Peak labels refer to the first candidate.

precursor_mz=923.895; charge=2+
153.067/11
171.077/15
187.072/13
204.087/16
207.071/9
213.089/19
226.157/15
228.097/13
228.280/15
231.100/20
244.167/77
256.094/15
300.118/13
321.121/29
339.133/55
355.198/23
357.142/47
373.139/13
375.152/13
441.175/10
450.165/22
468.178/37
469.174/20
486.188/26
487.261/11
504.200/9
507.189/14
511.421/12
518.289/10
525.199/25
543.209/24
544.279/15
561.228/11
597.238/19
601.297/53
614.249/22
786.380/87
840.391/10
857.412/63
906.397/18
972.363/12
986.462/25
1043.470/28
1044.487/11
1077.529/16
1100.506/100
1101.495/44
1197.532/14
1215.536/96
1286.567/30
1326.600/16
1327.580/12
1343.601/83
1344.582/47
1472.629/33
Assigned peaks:
244.167 → y2 +PK
487.261 → y4 +NE
544.279 → y5 +G
601.297 → y6 +G
786.380 → y8 +GQ
857.412 → y9 +A
986.462 → y10 +E
1043.470 → y11 +G
1100.506 → y12 +G
1215.536 → y13 +D
1286.567 → y14 +A
1343.601 → y15 +G
1472.629 → y16 +E
187.072 → b2 +EG
375.152 → b4 +ST
504.200 → b5 +E
561.228 → b6 +G
226.157 → y2-H2O
355.198 → y3-H2O
840.391 → y9-NH3
1197.532 → y13-H2O
256.094 → b3-H2O
357.142 → b4-H2O
486.188 → b5-H2O
543.209 → b6-H2O
614.249 → b7-H2O
972.363 → b11-H2O
213.089 → int TE-H2O
231.100 → int TE
373.139 → int EGAD
Interpretation: EGSTEGADGGEAGQGGNEPK
P(correct): 99%
Alternative assignments: none in contention
Formula: C71H111N23O35
Monoisotopic mass: 1845.7613 Da
Intensity explained: 66%

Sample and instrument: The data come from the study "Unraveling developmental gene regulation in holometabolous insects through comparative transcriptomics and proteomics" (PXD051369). organism=Bombyx mori. The proteins were cleaved with trypsin. Instrument: Orbitrap Exploris 480 (fragmentation by HCD).